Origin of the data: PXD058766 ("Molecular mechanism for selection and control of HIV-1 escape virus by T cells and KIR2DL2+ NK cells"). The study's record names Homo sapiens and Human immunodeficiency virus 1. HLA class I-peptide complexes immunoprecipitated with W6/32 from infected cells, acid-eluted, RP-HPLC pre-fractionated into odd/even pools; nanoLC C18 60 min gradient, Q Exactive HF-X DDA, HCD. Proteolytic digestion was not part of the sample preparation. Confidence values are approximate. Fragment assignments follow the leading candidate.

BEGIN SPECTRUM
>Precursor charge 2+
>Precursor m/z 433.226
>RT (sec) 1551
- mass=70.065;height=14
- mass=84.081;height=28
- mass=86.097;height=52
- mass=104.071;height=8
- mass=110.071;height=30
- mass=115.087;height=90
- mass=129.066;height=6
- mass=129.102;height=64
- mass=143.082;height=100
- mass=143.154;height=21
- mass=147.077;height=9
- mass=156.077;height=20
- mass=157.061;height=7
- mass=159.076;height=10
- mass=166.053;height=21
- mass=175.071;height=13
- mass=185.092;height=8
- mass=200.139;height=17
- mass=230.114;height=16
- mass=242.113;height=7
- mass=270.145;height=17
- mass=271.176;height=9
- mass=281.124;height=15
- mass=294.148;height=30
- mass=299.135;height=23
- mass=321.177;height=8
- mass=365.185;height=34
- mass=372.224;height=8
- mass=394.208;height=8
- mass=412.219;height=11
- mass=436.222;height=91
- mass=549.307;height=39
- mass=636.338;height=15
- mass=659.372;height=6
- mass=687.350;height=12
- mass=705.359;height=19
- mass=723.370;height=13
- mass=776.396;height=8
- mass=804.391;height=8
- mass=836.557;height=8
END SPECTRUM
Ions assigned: 143.082 [b(2)]; 436.222 [y(4)]; 115.087 [a(2)]; 86.097 [L/I immonium]; 549.307 [y(5)]; 365.185 [y(3)]; 294.148 [y(2)]; 84.081 [K-NH3 immonium]; 299.135 [b(4)-H2O]; 166.053 [y(1)]; 705.359 [y(7)-H2O]; 200.139 [int(AK)]; 230.114 [b(3)]; 636.338 [y(6)]; 175.071 [int(SS)]; 723.370 [y(7)]; 412.219 [b(5)-H2O]; 159.076 [int(AS)]; 271.176 [int(AAK)]; 147.077 [int(SS-CO)]; 776.396 [y(8)-H2O]; 372.224 [y(4)-CH4SO]; 157.061 [int(SS-H2O)]; 659.372 [y(7)-CH4SO]
Plausible peptides:
1. AASSIAAKM[Oxidation], 99%
Calculated mass: 864.4375 Da
Intensity explained: 72%
Bonds covered: 7 of 8
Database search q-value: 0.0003
Measured neutral mass: 864.437 Da